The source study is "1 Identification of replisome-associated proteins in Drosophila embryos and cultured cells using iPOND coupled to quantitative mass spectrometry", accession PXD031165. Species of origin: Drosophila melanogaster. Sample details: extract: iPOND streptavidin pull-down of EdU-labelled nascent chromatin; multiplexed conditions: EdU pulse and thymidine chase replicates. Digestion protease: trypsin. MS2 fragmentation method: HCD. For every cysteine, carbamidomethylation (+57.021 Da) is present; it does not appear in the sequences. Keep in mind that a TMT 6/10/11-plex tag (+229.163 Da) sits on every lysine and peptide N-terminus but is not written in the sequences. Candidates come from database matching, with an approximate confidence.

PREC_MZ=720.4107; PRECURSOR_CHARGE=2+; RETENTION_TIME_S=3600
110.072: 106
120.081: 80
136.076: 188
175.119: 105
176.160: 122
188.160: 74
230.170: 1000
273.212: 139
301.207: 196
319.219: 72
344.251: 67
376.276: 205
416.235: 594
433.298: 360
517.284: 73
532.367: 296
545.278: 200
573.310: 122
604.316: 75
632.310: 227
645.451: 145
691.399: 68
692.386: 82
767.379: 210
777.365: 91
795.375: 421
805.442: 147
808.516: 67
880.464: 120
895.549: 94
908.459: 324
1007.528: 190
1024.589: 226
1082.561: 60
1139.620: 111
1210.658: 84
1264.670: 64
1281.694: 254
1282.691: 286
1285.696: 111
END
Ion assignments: 136.076 Imm-Y; 230.170 tag ion; 273.212 a1+; 301.207 b1+; 376.276 y1+; 416.235 b2+; 433.298 y2+; 517.284 a3+; 532.367 y3+; 545.278 b3+; 604.316 a4+; 632.310 b4+; 645.451 y4+; 767.379 a5+; 777.365 b5-H2O+; 795.375 b5+; 808.516 y5+; 880.464 a6+; 895.549 y6+; 908.459 b6+; 1007.528 b7+; 1024.589 y7+; 1139.620 y8+
Sequence: ADESYIVGK - 99%
PTMs: only the fixed ones | Elemental formula: C59[13C]8H108N12[15N]2O20 | Theoretical neutral mass: 1438.8073 Da | Bond coverage: 8 of 8 | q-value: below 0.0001 | Protein match: Pyruvate carboxylase (Pcb, Q0E9E2) | Protein positions: 82-90 | Protein's organism: Drosophila melanogaster | Observed mass: 1438.807 Da